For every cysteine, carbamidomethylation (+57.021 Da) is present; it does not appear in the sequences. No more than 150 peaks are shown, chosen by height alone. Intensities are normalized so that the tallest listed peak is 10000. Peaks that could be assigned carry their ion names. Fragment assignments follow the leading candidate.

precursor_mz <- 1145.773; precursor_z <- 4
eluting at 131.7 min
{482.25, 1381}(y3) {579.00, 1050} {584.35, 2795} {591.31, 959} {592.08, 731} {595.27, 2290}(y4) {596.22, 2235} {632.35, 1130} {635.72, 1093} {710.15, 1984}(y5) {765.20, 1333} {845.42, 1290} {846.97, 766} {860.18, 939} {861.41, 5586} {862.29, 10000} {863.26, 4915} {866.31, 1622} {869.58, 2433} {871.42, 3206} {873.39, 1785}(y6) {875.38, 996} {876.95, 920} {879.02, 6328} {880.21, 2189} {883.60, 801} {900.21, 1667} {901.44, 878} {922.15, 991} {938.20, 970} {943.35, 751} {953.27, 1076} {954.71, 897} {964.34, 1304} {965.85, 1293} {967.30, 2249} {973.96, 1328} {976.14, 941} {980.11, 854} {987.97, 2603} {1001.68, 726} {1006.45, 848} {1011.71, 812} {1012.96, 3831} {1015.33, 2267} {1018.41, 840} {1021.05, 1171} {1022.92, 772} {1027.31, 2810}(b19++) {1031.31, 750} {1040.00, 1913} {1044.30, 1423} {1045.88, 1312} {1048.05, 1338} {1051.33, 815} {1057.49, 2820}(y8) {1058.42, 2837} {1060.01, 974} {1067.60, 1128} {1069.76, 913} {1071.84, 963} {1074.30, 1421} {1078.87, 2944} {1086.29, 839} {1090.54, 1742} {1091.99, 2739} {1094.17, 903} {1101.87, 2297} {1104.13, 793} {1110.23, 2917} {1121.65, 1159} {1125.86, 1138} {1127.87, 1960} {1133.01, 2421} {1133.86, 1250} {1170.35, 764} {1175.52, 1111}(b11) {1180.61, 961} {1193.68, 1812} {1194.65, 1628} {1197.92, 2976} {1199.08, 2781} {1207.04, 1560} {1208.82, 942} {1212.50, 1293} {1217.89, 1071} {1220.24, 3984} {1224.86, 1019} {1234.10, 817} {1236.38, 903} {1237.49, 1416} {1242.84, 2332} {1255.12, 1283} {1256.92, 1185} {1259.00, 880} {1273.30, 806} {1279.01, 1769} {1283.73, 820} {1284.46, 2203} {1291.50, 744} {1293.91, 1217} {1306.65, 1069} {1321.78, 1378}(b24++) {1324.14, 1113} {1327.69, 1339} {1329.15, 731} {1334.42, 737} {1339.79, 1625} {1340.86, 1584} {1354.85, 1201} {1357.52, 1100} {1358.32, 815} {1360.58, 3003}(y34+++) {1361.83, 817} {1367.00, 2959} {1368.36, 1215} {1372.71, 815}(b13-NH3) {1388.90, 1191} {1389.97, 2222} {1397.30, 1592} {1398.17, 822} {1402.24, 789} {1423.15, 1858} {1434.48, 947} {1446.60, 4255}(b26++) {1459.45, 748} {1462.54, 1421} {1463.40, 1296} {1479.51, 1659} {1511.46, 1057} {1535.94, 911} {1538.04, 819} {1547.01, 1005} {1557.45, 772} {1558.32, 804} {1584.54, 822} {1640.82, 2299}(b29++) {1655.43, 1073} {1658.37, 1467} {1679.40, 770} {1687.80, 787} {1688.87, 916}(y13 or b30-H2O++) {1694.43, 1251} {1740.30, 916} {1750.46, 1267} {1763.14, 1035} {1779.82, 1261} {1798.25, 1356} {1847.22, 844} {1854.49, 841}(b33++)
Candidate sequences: {"VSDTVVEPYNATLSVHQLVEN[+0.9840]TDESYCIDNEALYDICFR": "30%", "VSDTVVEPYNATLSVHQ[+0.9840]LVENTDESYCIDNEALYDICFR": "25%", "VSDTVVEPYNATLSVHQLVENTDESYCIDN[+0.9840]EALYDICFR": "25%", "VSDTVVEPYN[+0.9840]ATLSVHQLVENTDESYCIDNEALYDICFR": "5%"}
From protein: Tubulin beta chain (PIBRA_LOCUS9091, A0A9P0TPY5) | Protein positions: 175-213 | Observed mass: 4579.063 Da

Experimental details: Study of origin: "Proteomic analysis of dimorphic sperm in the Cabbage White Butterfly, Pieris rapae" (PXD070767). The specimen is from Pieris rapae rapae. The study characterizes the sperm proteome of the Cabbage White butterfly, comparing fertilizing eupyrene sperm with anucleate apyrene sperm. Sperm morphs were separated by panning from wild-caught adult males, pooled three males per biological replicate (six per morph), and analyzed label-free with technical replicates. Enzymatic digestion was performed using trypsin. Acquired on Orbitrap Fusion Lumos with CID. Low-resolution MS/MS; allow 0.5 m/z on fragment masses.